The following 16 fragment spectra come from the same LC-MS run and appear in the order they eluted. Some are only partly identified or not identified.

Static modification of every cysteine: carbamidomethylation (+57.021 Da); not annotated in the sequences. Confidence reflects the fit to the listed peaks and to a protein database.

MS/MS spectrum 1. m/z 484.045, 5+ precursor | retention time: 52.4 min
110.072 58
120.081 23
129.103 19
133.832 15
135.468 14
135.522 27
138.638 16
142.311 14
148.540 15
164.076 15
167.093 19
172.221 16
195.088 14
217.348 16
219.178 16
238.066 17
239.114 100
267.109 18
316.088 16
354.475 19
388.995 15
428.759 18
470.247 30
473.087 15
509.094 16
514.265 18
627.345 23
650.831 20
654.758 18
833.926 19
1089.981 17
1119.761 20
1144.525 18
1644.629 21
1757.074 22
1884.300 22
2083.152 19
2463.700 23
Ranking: {"THICVTRAFVDSCLQLHETK as its M+1 isotope": "90%"}
Matched peaks:
514.265	y4+
627.345	y5+
239.114	b2+
470.247	b8++
650.831	b11++
129.103	y1-H2O+
110.072	imm H
120.081	imm F

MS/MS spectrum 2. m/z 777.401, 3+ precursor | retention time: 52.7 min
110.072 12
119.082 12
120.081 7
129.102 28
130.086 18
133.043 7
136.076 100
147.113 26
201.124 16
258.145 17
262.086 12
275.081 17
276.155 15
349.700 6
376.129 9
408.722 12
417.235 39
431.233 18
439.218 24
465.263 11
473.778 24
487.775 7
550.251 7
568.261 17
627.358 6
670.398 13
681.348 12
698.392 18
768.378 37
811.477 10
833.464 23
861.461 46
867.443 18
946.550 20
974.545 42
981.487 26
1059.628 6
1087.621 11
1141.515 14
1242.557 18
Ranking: {"KRVENAYILTCNVSLEYEK as its M+1 isotope": "75%", "KQVRDAYILTCNVSLEYEK as its M+1 isotope": "20%"}
More than one sequence is compatible with the scan.
Matched peaks for the first candidate:
147.113	y1+
276.155	y2+
439.218	y3+
568.261	y4+
681.348	y5+
768.378	y6+
867.443	y7+
981.487	y8+
1141.515	y9+
1242.557	y10+
627.358	b5+
698.392	b6+
349.700	b6++
861.461	b7+
431.233	b7++
974.545	b8+
487.775	b8++
1087.621	b9+
129.102	y1-H2O+
130.086	y1-NH3+
258.145	y2-H2O+
550.251	y4-H2O+
670.398	a6+
833.464	a7+
946.550	a8+
1059.628	a9+
201.124	int(SL)
262.086	int(TC)
275.081	int(CN)
376.129	int(TCN)
133.043	imm C(cam)
136.076	imm Y

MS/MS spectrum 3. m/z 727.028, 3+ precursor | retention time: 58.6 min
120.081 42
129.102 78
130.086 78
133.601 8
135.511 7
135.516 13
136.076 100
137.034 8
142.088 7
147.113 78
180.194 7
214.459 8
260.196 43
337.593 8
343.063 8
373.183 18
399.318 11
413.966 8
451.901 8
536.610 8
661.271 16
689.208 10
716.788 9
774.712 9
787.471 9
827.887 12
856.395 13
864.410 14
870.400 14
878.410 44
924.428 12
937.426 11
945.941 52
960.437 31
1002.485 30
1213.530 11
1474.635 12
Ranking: {"RTDCQFLYEVRGETYLK as its M+1 isotope": "90%"}
Matched peaks:
147.113	y1+
260.196	y2+
373.183	b3+
661.271	b5+
1213.530	b9+
827.887	b13++
878.410	b14++
129.102	y1-H2O+
130.086	y1-NH3+
1002.485	y16-H2O++
120.081	imm F
136.076	imm Y

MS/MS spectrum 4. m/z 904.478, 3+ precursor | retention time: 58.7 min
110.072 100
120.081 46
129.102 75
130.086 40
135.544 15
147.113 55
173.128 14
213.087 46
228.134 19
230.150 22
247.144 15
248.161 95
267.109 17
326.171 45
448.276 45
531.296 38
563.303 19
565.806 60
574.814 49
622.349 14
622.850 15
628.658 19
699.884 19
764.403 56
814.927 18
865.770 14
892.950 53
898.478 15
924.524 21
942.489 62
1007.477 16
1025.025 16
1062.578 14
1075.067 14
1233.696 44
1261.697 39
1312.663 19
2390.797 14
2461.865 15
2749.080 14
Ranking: {"VTGPRLVSNHSLHETSSVFVDSLTK as its M+1 isotope": "99%"}
Matched peaks:
147.113	y1+
248.161	y2+
448.276	y4+
563.303	y5+
1312.663	y12+
924.524	b9+
531.296	b10++
574.814	b11++
1261.697	b12+
699.884	b13++
764.403	b14++
814.927	b15++
1025.025	b19++
129.102	y1-H2O+
130.086	y1-NH3+
247.144	b5-H2O++
565.806	b11-H2O++
622.349	b12-H2O++
892.950	b17-H2O++
942.489	b18-H2O++
173.128	a2+
230.150	a3+
267.109	int(HE)
110.072	imm H
120.081	imm F
622.850	b12-H2O++ isotope

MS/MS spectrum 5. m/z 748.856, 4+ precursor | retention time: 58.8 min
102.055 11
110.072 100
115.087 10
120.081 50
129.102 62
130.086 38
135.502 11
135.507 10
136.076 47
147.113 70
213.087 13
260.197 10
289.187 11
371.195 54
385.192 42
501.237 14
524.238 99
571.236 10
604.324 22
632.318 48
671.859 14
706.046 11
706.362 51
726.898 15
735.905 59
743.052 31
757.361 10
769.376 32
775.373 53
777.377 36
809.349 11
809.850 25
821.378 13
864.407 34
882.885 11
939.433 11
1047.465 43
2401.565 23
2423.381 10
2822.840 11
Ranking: {"AMRTTAHYDPDTQEFILHSPDFEAAK as its M+1 isotope": "90%"}
Matched peaks:
147.113	y1+
289.187	y3+
777.377	y7+
864.407	y8+
501.237	y9++
632.318	b6+
769.376	b7+
385.192	b7++
1047.465	b9+
524.238	b9++
809.349	b14++
882.885	b15++
939.433	b16++
129.102	y1-H2O+
130.086	y1-NH3+
604.324	a6+
213.087	int(DP)
571.236	int(PDTQE)
102.055	imm E
110.072	imm H
120.081	imm F
136.076	imm Y
809.850	b14++ isotope

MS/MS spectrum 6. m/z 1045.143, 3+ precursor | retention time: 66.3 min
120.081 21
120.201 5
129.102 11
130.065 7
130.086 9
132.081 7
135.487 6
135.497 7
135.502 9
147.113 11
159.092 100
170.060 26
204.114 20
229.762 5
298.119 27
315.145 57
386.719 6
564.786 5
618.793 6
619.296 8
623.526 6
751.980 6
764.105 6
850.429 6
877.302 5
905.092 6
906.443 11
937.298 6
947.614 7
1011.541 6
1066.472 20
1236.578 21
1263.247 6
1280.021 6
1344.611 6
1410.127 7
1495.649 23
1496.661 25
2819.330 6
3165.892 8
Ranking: {"WQMNPYDRGSAFAIGSDGLCCQSREVK as its M+1 isotope": "40%", "WQMN(+0.98)PYDRGSAFAIGSDGLCCQSREVK": "20%"}
The 1 Da shift has two readings: isotope or deamidation.
Matched peaks for the first candidate:
147.113	y1+
906.443	y7+
1066.472	y8+
1236.578	y10+
618.793	y10++
1495.649	y13+
315.145	b2+
129.102	y1-H2O+
130.086	y1-NH3+
298.119	b2-NH3+
120.081	imm F
159.092	imm W
619.296	y10++ isotope
1496.661	y13+ isotope

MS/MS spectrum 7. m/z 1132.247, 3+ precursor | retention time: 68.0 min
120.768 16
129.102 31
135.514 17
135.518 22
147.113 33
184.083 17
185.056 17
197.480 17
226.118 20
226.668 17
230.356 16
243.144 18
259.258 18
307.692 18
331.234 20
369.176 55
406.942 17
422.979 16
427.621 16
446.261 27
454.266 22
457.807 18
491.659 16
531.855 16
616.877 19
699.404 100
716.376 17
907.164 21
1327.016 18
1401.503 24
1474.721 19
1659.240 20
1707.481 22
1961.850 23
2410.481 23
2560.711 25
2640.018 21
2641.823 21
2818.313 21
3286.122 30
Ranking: {"KNHEEEITALRSQVGGQVSVEVDSTPGVDLAK as its M+2 isotope": "40%", "KNHEEEITALRSQVGGQ(+0.98)VSVEVDSTPGVDLAK as its M+1 isotope": "10%", "KNHEEEITALRSQ(+0.98)VGGQVSVEVDSTPGVDLAK as its M+1 isotope": "5%"}
The 1 Da shift has two readings: isotope or deamidation.
Matched peaks for the first candidate:
147.113	y1+
331.234	y3+
446.261	y4+
699.404	y7+
243.144	b2+
129.102	y1-H2O+
226.118	b2-NH3+
369.176	int(PGVD)

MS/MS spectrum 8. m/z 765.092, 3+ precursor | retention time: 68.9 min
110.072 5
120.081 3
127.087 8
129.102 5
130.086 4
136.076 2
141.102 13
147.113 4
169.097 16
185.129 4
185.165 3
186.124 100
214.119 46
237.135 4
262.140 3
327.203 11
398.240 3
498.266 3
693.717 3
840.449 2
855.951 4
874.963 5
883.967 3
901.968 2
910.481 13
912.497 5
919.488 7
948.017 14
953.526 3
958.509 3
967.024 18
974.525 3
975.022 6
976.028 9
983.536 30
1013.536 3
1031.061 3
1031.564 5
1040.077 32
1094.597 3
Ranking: {"NVIAALNSRTGEILWRHVDK as its M+1 isotope": "99%"}
Matched peaks:
147.113	y1+
262.140	y2+
498.266	y4+
840.449	y6+
953.526	y7+
855.951	y14++
912.497	y15++
948.017	y16++
983.536	y17++
1040.077	y18++
693.717	y18+++
214.119	b2+
327.203	b3+
398.240	b4+
129.102	y1-H2O+
130.086	y1-NH3+
974.525	y17-H2O++
975.022	y17-NH3++
1031.061	y18-H2O++
1031.564	y18-NH3++
186.124	a2+
185.129	int(IA)
237.135	int(HV)
110.072	imm H

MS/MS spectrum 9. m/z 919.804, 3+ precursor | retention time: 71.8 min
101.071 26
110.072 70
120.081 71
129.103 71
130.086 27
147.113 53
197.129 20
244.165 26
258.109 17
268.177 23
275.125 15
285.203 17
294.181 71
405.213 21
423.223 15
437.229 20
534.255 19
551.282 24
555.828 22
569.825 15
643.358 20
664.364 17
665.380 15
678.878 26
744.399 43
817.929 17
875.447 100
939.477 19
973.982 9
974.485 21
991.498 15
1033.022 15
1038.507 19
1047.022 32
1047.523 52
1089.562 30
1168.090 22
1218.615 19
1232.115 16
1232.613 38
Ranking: {"KRPQRATSNVFAMFDQSQIQEFK as its M+1 isotope": "99%"}
Matched peaks:
147.113	y1+
294.181	y2+
423.223	y3+
551.282	y4+
664.364	y5+
285.203	b2+
569.825	b10++
643.358	b11++
678.878	b12++
744.399	b13++
817.929	b14++
875.447	b15++
939.477	b16++
1047.022	b18++
1232.115	b21++
129.103	y1-H2O+
130.086	y1-NH3+
405.213	y3-H2O+
534.255	y4-NH3+
268.177	b2-NH3+
973.982	b17-H2O++
974.485	b17-NH3++
1038.507	b18-NH3++
258.109	int(QE)
101.071	imm Q
120.081	imm F
1047.523	b18++ isotope
1232.613	b21++ isotope

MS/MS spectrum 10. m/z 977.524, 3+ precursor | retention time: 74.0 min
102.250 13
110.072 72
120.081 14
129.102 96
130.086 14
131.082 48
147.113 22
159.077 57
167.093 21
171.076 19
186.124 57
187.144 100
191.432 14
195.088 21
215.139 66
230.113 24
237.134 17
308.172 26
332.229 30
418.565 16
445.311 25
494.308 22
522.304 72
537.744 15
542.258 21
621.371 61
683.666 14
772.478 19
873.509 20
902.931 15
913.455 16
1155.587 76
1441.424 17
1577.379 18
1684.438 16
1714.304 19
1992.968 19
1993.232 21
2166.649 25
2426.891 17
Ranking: {"TLIGHVPDQREIVSFGSGYGGNSLLGKK as its M+1 isotope": "75%", "TLIGHVPDQ(+0.98)REIVSFGSGYGGNSLLGKK": "15%"}
The 1 Da shift has two readings: isotope or deamidation.
Matched peaks for the first candidate:
147.113	y1+
332.229	y3+
445.311	y4+
873.509	y9+
215.139	b2+
522.304	b5+
621.371	b6+
129.102	y1-H2O+
130.086	y1-NH3+
187.144	a2+
494.308	a5+
308.172	int(IGH)
110.072	imm H
120.081	imm F

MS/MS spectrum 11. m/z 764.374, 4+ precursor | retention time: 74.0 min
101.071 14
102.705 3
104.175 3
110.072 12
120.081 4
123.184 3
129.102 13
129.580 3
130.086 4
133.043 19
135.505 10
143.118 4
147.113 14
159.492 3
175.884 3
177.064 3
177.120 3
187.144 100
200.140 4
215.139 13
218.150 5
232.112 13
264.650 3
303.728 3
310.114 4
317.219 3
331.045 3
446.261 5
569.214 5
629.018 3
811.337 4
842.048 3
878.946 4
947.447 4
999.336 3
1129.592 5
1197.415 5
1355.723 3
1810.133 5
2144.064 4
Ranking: {"TICVGDHIECINGENIVGWRHFEVAK as its M+1 isotope": "35%", "TICVGDHIECIN(+0.98)GENIVGWRHFEVAK": "20%"}
The 1 Da shift has two readings: isotope or deamidation.
Matched peaks for the first candidate:
147.113	y1+
218.150	y2+
317.219	y3+
446.261	y4+
1129.592	y9+
215.139	b2+
129.102	y1-H2O+
130.086	y1-NH3+
200.140	y2-H2O+
187.144	a2+
310.114	int(GDH)
110.072	imm H
120.081	imm F
133.043	imm C(cam)

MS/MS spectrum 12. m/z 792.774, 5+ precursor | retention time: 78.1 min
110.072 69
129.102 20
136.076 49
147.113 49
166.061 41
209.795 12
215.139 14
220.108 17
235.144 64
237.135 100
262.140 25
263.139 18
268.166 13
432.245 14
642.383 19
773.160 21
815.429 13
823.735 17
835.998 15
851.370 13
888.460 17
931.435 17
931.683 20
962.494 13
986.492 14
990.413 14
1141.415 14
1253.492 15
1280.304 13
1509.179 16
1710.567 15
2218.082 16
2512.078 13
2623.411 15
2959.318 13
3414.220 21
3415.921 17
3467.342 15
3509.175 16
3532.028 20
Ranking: {"VHLEGCCGGRTFDCRDVVFVVGEGEDHDIPIGIDK as its M+2 isotope": "60%"}
Matched peaks:
147.113	y1+
262.140	y2+
432.245	y4+
642.383	y6+
823.735	y22+++
237.135	b2+
129.102	y1-H2O+
268.166	int(PIG)
110.072	imm H

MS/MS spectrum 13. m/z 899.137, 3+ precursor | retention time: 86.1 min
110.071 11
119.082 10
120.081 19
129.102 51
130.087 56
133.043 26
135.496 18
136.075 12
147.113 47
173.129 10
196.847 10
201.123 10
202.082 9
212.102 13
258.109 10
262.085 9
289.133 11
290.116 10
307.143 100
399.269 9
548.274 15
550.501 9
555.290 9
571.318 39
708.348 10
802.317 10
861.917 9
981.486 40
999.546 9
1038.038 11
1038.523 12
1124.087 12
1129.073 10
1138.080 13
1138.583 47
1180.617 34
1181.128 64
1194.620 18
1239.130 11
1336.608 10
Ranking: {"TCSLFMRNIAPNISRAEIISLCK as its M+1 isotope": "90%"}
Matched peaks:
147.113	y1+
307.143	y2+
262.085	b2+
981.486	b17++
1038.038	b18++
1138.080	b20++
1194.620	b21++
129.102	y1-H2O+
130.087	y1-NH3+
289.133	y2-H2O+
290.116	y2-NH3+
1129.073	b20-H2O++
120.081	imm F
133.043	imm C(cam)
1138.583	b20++ isotope

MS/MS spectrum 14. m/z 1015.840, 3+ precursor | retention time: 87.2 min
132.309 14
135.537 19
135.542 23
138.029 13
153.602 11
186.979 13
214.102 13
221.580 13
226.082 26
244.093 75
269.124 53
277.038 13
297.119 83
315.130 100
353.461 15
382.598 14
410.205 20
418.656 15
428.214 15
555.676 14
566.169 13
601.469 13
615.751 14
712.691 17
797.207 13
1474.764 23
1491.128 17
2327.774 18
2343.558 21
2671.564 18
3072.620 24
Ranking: {"ENALVQMADASQAQLAMNHLSGQRLYGK as its M+1 isotope": "60%"}
Matched peaks:
1474.764	y13+
244.093	b2+
315.130	b3+
428.214	b4+
226.082	b2-H2O+
297.119	b3-H2O+
410.205	b4-H2O+

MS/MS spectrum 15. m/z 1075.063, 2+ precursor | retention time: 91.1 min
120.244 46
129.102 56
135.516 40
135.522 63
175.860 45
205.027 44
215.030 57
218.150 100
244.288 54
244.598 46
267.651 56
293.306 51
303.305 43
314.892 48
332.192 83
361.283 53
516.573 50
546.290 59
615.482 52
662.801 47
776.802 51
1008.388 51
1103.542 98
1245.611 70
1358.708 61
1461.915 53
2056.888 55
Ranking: {"VASRIAEGFGDAALIMVDNAK as its M+1 isotope": "90%"}
Matched peaks:
218.150	y2+
332.192	y3+
546.290	y5+
1103.542	b11+
1245.611	b13+
1358.708	b14+
129.102	y1-H2O+

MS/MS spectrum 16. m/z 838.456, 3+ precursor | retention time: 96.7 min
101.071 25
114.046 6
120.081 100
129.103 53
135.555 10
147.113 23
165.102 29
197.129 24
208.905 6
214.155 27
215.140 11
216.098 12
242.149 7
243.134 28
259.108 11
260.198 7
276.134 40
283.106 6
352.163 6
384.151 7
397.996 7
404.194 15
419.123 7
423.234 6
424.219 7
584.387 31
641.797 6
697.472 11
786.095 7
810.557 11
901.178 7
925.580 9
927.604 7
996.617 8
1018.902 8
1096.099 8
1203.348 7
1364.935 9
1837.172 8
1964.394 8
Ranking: {"FQQLANTNLSGDNLADILPRALK as its M+1 isotope": "85%"}
Matched peaks:
147.113	y1+
260.198	y2+
584.387	y5+
697.472	y6+
810.557	y7+
925.580	y8+
996.617	y9+
276.134	b2+
404.194	b3+
129.103	y1-H2O+
259.108	b2-NH3+
214.155	int(QL-CO)
216.098	int(NT)
242.149	int(QL)
101.071	imm Q
120.081	imm F

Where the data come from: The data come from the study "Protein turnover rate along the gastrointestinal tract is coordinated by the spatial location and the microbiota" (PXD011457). Organism of origin: Mus musculus. The sample: fraction: SAX fraction pH 3. Proteolytic enzyme: trypsin. Fragmentation was carried out by HCD.